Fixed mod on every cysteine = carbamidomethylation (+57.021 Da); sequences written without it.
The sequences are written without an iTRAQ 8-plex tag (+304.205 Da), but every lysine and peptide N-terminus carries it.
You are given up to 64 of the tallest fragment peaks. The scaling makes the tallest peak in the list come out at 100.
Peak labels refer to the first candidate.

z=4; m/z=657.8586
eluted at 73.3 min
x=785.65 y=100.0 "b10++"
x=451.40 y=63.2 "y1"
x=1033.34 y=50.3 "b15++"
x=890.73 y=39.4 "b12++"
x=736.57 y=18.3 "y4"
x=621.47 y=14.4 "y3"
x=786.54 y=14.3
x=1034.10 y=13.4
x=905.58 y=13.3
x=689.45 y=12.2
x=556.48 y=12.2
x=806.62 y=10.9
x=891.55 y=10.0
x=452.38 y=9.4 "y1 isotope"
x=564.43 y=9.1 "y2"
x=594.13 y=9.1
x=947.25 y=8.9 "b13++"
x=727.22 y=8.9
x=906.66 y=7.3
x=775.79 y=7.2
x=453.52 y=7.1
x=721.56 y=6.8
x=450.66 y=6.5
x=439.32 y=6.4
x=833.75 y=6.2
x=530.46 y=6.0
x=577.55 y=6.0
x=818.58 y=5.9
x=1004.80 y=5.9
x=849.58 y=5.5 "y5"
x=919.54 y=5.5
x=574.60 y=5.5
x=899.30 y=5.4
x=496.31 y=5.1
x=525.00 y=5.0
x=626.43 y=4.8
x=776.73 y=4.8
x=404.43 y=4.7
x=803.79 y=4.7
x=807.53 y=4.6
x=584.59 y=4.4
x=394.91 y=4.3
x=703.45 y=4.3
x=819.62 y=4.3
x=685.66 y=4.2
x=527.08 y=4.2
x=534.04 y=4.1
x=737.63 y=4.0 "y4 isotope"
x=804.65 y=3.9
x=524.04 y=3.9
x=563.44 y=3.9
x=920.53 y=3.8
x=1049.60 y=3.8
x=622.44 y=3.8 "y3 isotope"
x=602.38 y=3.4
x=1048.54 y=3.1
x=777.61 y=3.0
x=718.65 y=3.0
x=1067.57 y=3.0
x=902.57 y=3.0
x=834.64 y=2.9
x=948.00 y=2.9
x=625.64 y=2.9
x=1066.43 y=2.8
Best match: AEM[Oxidation]EEVERFQPLLDGLK
How sure: confident, 99%
Close rivals: n/a
Mods: oxidation on M3
Molecular formula: C102[13C]14H190N28[15N]2O36S
Monoisotopic mass: 2627.4090 Da
Residues the ladder does not order: A1-Q10, P11-L12

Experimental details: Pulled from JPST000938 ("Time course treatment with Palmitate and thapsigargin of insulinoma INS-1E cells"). Organism of origin: Rattus rattus. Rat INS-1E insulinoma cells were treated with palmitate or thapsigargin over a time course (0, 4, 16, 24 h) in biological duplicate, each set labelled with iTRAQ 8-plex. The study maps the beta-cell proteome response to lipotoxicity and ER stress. Sample conditions: material: INS-1E insulinoma cells; strain: INS-1E. The proteins underwent trypsin digestion. Tandem mass spectra were obtained on LTQ Orbitrap Velos by means of CID fragmentation. Low-resolution MS/MS; allow 0.5 m/z on fragment masses.